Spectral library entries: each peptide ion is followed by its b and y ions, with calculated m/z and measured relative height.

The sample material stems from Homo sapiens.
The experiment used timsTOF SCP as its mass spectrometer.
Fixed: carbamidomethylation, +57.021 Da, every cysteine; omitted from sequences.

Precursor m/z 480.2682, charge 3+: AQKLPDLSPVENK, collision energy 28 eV
998.515|15.34 <y9> / 901.463|13.15 <y8> / 853.478|15.54 <b8> / 786.436|13.94 <y7> / 766.446|14.75 <b7> / 673.352|20.52 <y6> /
653.362|28.49 <b6> / 586.320|100.00 <y5> / 538.335|21.72 <b5> / 525.303|24.30 <b10²⁺> / 499.761|4.58 <y9²⁺> / 489.267|28.08 <y4> /
441.282|55.37 <b4> / 390.198|14.75 <y3> / 383.727|36.25 <b7²⁺> / 337.179|7.77 <y6²⁺> / 328.198|22.31 <b3> / 327.184|37.45 <b6²⁺> /
293.663|27.88 <y5²⁺> / 261.156|35.45 <y2>

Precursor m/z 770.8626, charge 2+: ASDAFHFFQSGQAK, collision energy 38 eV
1138.495|20.41 <b10> / 1051.463|27.22 <b9> / 1049.516|35.38 <y9> / 912.457|57.13 <y8> / 776.336|25.17 <b7> / 765.389|63.28 <y7> /
629.268|35.38 <b6> / 618.321|100.00 <y6> / 492.209|69.38 <b5> / 490.262|31.98 <y5> / 345.140|86.38 <b4> / 274.103|74.85 <b3>

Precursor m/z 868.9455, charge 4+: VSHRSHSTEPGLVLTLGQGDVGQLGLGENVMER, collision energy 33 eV
1263.657|51.17 <b25²⁺> / 1235.146|63.38 <b24²⁺> / 1114.575|45.34 <b22²⁺> / 1036.530|39.53 <b20²⁺> / 1004.483|39.53 <y9> / 857.965|50.59 <b16²⁺> /
834.377|31.98 <y7> / 801.423|97.66 <b15²⁺> / 777.356|5.81 <y6> / 758.875|5.23 <y14²⁺> / 750.900|61.04 <b14²⁺> / 701.361|62.21 <y13²⁺> /
648.313|38.38 <y5> / 644.823|53.47 <b12²⁺> / 588.281|94.78 <b11²⁺> / 502.745|68.02 <y9²⁺> / 435.202|27.32 <y3> / 417.692|100.00 <y7²⁺> /
304.162|51.17 <y2>

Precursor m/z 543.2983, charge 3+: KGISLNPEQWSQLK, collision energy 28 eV
1015.521|26.27 <y8> / 967.521|35.18 <b9> / 918.468|18.64 <y7> / 839.462|16.10 <b8> / 789.425|73.29 <y6> / 710.420|22.03 <b7> /
684.849|28.39 <b12²⁺> / 665.344|23.30 <y11²⁺> / 661.367|67.38 <y5> / 613.367|100.00 <b6> / 577.304|45.75 <b10²⁺> / 508.264|39.82 <y8²⁺> /
499.324|38.99 <b5> / 484.264|19.49 <b9²⁺> / 475.287|91.94 <y4> / 420.235|52.54 <b8²⁺> / 388.255|38.55 <y3> / 386.240|35.18 <b4> /
355.713|54.64 <b7²⁺> / 331.187|32.20 <y5²⁺> / 307.187|70.75 <b6²⁺> / 299.208|37.72 <b3> / 260.197|49.15 <y2>

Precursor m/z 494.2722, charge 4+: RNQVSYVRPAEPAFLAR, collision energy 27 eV
1300.676|6.29 <b11> / 971.531|26.56 <y9> / 738.902|62.94 <y13²⁺> / 734.886|67.82 <b13²⁺> / 699.368|26.56 <b12²⁺> / 695.385|74.12 <y12²⁺> /
674.398|26.56 <y6> / 650.841|95.80 <b11²⁺> / 613.854|74.12 <y11²⁺> / 586.320|92.29 <b10²⁺> / 585.310|48.95 <b5> / 577.346|58.06 <y5> /
506.309|99.32 <y4> / 498.278|61.52 <b4> / 399.210|80.42 <b3> / 359.240|89.50 <y3> / 337.703|100.00 <y6²⁺> / 271.151|70.61 <b2>

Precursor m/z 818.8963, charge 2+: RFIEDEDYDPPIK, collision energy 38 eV
1183.490|34.52 <b9> / 1068.463|28.08 <b8> / 976.462|23.88 <y8> / 905.400|23.88 <b7> / 847.420|34.84 <y7> / 790.373|19.68 <b6> /
661.330|18.07 <b5> / 569.329|20.32 <y5> / 454.302|100.00 <y4> / 417.261|11.94 <b3>

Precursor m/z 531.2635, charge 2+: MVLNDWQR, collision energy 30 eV
930.479|47.95 <y7> / 831.411|92.82 <y6> / 718.327|100.00 <y5> / 604.284|52.39 <y4> / 573.270|24.32 <b5> / 489.257|25.68 <y3> /
458.243|20.54 <b4> / 303.178|45.21 <y2> / 231.116|37.33 <b2>

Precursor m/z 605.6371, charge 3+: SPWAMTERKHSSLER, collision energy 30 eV
864.436|41.75 <y14²⁺> / 820.896|57.81 <b14²⁺> / 815.910|100.00 <y13²⁺> / 722.870|19.26 <y12²⁺> / 687.351|64.21 <y11²⁺> / 591.310|59.62 <y5> /
571.307|47.24 <y9²⁺> / 296.158|40.82 <y5²⁺>

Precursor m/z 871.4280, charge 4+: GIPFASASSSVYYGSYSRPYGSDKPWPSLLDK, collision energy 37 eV
1077.037|100.00 <y19²⁺> / 1004.505|86.96 <b11> / 955.525|76.07 <y8> / 923.478|77.54 <y16²⁺> / 672.393|65.23 <y6> / 644.340|15.94 <b7> /
573.303|43.48 <b6> / 542.313|52.88 <y9²⁺> / 486.271|59.42 <b5> / 478.266|44.21 <y8²⁺> / 415.234|63.77 <b4> / 375.224|100.00 <y3> /
262.140|84.08 <y2>

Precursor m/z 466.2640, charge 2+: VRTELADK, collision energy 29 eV
785.415|64.16 <b7> / 676.351|48.49 <y6> / 670.388|41.31 <b6> / 599.351|100.00 <b5> / 575.304|12.26 <y5> / 486.267|41.14 <b4> /
446.261|13.39 <y4> / 357.224|14.90 <b3> / 333.177|13.39 <y3> / 262.140|17.92 <y2>

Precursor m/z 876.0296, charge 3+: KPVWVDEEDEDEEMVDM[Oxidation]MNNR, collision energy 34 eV
1342.580|25.00 <b11> / 1227.553|15.23 <b10> / 1112.442|42.19 <b18²⁺> / 1098.510|28.52 <b9> / 1046.922|45.31 <b17²⁺> / 1026.417|10.16 <y8> /
973.404|42.97 <b16²⁺> / 915.891|39.84 <b15²⁺> / 895.376|27.34 <y7> / 866.356|50.39 <b14²⁺> / 800.836|91.02 <b13²⁺> / 796.308|100.00 <y6> /
736.315|47.27 <b12²⁺> / 725.398|41.41 <b6> / 681.281|41.02 <y5> / 671.794|55.08 <b11²⁺> / 642.755|33.59 <y10²⁺> / 614.280|35.94 <b10²⁺> /
610.371|26.95 <b5> / 578.233|35.16 <y9²⁺> / 534.245|38.67 <y4> / 513.712|33.20 <y8²⁺> / 511.303|29.30 <b4> / 448.192|55.47 <y7²⁺> /
403.205|34.38 <y3> / 398.657|42.58 <y6²⁺> / 325.223|54.69 <b3> / 289.162|32.81 <y2>

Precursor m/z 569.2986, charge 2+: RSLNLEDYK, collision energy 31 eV
981.489|49.58 <y8> / 828.421|69.09 <b7> / 713.394|87.01 <b6> / 667.330|49.58 <y5> / 584.351|73.19 <b5> / 471.267|54.49 <b4> /
310.176|100.00 <y2>

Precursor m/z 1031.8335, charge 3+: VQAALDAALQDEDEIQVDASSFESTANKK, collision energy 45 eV
1433.683|82.32 <y27²⁺> / 1306.104|76.17 <y24²⁺> / 1056.982|97.71 <y19²⁺> / 934.947|10.00 <y17²⁺> / 740.394|66.94 <b8> / 669.357|51.56 <b7> /
598.320|54.64 <b6> / 561.336|72.31 <y5> / 483.293|50.78 <b5> / 370.208|46.92 <b4> / 299.171|100.00 <b3>

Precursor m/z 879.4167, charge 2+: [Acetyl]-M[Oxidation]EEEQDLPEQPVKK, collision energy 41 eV
1053.594|52.64 <y9> / 938.567|56.40 <y8> / 933.351|40.60 <b7> / 825.483|100.00 <y7> / 820.267|47.36 <b6> / 728.430|39.84 <y6> /
705.240|63.92 <b5> / 599.388|47.36 <y5> / 577.181|53.37 <b4> / 471.329|83.45 <y4> / 448.138|67.68 <b3> / 275.208|34.59 <y2>